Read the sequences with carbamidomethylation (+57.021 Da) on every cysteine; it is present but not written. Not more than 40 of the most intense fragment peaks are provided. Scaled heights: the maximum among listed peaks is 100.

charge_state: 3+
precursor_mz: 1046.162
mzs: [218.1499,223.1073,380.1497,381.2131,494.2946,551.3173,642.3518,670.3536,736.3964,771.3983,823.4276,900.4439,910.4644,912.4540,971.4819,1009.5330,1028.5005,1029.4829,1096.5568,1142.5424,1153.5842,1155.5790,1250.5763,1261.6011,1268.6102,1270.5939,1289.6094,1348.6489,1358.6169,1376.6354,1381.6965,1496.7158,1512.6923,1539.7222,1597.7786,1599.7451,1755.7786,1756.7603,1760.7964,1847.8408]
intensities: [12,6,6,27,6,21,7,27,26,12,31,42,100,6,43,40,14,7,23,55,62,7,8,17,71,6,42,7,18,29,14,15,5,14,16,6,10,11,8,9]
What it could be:
1) IGDREVTEAGNFSYTDLDGSVSSGQGLYAK (0.99)
Mods: none | Elemental formula: C134H206N36O51 | Cleavages seen: 22 of 29 | Taxon: Verticillium dahliae | Order not shown by the fragments: I1-V6, G24-Q25, A29-K30
Fragment assignments: y2 (218.15) | y3 (381.21) | y4 (494.29) | y5 (551.32) | y7 (736.40) | y8 (823.43) | y9 (910.46) | y10 (1009.53) | y11 (1096.56) | y12 (1153.58) | y13 (1268.61) | y14 (1381.70) | y15 (1496.72) | y16 (1597.78) | y18 (1847.84) | b6 (670.35) | b7 (771.40) | b8 (900.44) | b9 (971.48) | b10 (1028.50) | b11 (1142.54) | b12 (1289.61) | b13 (1376.64) | b14 (1539.72) | b16 (1755.78) | b13-H2O (1358.62) | a6 (642.35) | a13 (1348.65)

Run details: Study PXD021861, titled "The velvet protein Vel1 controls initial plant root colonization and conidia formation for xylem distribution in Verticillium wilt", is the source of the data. This sample is of Verticillium dahliae JR2 origin. Experimental condition: strain: JR2; material: mycelium; medium: potato dextrose medium; time: 72 h growth; extract: GFP-Trap affinity pull-down. Peptides were generated by digestion with trypsin. Instrument for these spectra: Q Exactive HF. Fragment m/z values are singly charged equivalents where a charge could be assigned, and as recorded otherwise.